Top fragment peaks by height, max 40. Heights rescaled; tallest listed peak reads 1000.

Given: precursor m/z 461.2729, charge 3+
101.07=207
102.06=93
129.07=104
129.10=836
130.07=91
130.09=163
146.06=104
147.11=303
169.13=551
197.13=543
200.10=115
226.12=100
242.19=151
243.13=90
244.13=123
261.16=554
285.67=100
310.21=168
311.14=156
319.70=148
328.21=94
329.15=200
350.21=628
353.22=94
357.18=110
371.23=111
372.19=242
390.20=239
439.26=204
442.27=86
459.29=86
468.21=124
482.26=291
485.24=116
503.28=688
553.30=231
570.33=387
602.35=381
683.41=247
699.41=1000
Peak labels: 699.41 is y6, 129.10 is y1-H2O, 503.28 is y4, 350.21 is y6²⁺, 261.16 is y2, 169.13 is internal PV-CO, 197.13 is internal PV, 570.33 is b5, 602.35 is y5, 147.11 is y1, 683.41 is b6, 372.19 is y3-H2O, 390.20 is y3, 553.30 is b5-NH3, 101.07 is imm Q, 439.26 is internal PVIE, 329.15 is internal EAQ, 310.21 is internal LPV, 130.09 is y1-NH3, 311.14 is internal EAQ-H2O, 242.19 is b2, 244.13 is y2-NH3, 200.10 is internal AQ, 371.23 is b3, 357.18 is internal IEN, 285.67 is b5²⁺, 353.22 is b3-H2O, 102.06 is imm E, 243.13 is internal IE, 442.27 is b4
Possible sequences:
1. LKEAQLPVIENK [very high, 99%]
PTMs: none; Precursor mass error: -0.6 ppm; Cleavages seen: 10 of 11; Residues the ladder does not order: L1-K2

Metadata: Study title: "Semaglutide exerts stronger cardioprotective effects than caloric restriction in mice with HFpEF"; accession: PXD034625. Derived from Mus musculus. The sample: material: blood plasma. The proteins underwent trypsin digestion. Fragmentation method: HCD.